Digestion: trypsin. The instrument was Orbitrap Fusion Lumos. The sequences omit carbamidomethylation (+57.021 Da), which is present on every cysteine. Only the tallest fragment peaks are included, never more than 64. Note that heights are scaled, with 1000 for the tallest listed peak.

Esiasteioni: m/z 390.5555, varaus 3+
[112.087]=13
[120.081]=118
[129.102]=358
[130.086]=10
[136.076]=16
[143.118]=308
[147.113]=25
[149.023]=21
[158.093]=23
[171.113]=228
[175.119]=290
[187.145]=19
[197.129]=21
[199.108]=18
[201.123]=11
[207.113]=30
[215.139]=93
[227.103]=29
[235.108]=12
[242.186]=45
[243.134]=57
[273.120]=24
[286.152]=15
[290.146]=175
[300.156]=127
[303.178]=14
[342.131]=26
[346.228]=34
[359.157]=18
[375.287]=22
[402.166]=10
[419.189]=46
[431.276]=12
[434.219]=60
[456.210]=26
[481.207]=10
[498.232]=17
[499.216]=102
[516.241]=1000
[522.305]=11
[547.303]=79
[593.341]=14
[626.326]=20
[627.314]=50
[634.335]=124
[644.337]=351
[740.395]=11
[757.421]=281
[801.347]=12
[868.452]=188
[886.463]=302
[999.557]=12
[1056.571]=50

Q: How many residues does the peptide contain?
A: The peptide has 10 residues.

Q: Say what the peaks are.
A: y1 at 175.119 | y2 at 290.146 | y3 at 419.189 | y4 at 516.241 | y5 at 644.337 | y6 at 757.421 | y7 at 886.463 | y8 at 999.557 | y9 at 1056.571 | b2 at 171.113 | y1-NH3 at 158.093 | y2-NH3 at 273.120 | y3-NH3 at 402.166 | y4-H2O at 498.232 | y4-NH3 at 499.216 | y5-H2O at 626.326 | y5-NH3 at 627.314 | y6-NH3 at 740.395 | y7-H2O at 868.452 | a2 at 143.118 | internal PE-CO at 199.108 | internal IE-CO at 215.139 | internal PE at 227.103 | internal LK at 242.186 | internal IE at 243.134 | internal GIE at 300.156 | internal PED at 342.131 | imm. R-NH3 at 112.087

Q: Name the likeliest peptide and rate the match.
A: LGIELKPEDR - 99%

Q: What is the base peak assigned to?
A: The ion y4 accounts for m/z 516.241: the last 4 residues (PEDR), charge 1+.